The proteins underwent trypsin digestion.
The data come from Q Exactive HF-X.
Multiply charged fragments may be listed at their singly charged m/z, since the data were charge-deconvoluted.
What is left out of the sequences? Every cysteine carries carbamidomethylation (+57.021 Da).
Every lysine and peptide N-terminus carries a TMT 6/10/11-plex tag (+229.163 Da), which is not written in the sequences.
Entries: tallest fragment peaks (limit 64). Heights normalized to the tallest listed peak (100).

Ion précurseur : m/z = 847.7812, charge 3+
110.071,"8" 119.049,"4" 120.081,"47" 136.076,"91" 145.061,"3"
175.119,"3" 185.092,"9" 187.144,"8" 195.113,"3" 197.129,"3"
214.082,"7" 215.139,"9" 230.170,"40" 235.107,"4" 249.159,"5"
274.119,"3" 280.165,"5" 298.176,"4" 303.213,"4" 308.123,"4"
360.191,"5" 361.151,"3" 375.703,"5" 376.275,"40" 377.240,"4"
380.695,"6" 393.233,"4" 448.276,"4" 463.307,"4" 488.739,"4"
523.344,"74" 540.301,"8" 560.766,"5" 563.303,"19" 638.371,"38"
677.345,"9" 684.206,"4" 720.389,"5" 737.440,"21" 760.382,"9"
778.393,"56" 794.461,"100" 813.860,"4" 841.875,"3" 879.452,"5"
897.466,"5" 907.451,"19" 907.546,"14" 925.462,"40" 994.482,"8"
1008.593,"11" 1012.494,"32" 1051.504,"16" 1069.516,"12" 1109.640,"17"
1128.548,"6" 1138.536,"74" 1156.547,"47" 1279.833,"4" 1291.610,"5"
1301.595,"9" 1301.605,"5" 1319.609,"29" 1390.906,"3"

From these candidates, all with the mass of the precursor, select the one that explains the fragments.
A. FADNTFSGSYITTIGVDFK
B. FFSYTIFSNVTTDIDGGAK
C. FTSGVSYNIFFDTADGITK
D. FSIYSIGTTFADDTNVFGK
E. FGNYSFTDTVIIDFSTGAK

Answer: A
Count the b and y ions that match: 18 for A, 2 for B, 2 for C, 2 for D and 2 for E.

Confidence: very strong, 99%
Peaks accounted for: 120.081 immonium F, 136.076 immonium Y, 145.061 int(SG), 187.144 int(IT-CO), 197.129 int(IT-H2O), 215.139 int(IT), 230.170 cleaved tag, 235.107 int(FS), 308.123 int(GSY), 376.275 y1, 377.240 b1, 448.276 b2, 523.344 y2, 563.303 b3, 638.371 y3, 677.345 b4, 737.440 y4, 760.382 b5-H2O, 778.393 b5, 794.461 y5, 897.466 a6, 907.451 b6-H2O, 907.546 y6, 925.462 b6, 994.482 b7-H2O, 1008.593 y7, 1012.494 b7, 1051.504 b8-H2O, 1069.516 b8, 1109.640 y8, 1128.548 a9, 1138.536 b9-H2O, 1156.547 b9, 1291.610 a10, 1301.605 b10-H2O, 1319.609 b10